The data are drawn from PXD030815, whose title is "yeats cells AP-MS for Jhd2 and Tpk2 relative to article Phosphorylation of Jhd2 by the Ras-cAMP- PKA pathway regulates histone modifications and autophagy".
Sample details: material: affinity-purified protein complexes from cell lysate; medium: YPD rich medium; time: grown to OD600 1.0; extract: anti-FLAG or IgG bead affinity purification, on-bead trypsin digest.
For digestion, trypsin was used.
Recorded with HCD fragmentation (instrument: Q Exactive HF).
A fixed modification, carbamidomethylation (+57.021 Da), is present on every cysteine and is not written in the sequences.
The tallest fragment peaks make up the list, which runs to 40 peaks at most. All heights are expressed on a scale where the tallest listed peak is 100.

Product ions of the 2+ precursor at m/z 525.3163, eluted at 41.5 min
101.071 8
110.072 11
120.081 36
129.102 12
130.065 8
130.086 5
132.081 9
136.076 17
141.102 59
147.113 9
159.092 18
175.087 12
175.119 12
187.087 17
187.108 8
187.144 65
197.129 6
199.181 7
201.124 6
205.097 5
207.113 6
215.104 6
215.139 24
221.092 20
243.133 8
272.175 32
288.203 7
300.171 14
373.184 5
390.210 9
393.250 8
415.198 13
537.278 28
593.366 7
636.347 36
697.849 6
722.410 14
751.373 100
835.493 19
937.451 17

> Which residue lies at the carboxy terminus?
Lysine, written K.

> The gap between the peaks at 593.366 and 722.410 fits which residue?
Here the gap is 129.044, a match for glutamate (E) with its residue mass of 129.043.

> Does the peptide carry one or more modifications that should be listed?
No modification to report.

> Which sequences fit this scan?
- TLIETVFVK, 0.99

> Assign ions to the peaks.
147.11 is y1, 393.25 is y3, 593.37 is y5, 722.41 is y6, 835.49 is y7, 215.14 is b2, 129.10 is y1-H2O, 130.09 is y1-NH3, 197.13 is b2-H2O, 187.14 is a2, 120.08 is immonium F

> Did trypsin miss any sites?
Zero missed sites.

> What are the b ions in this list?
b2.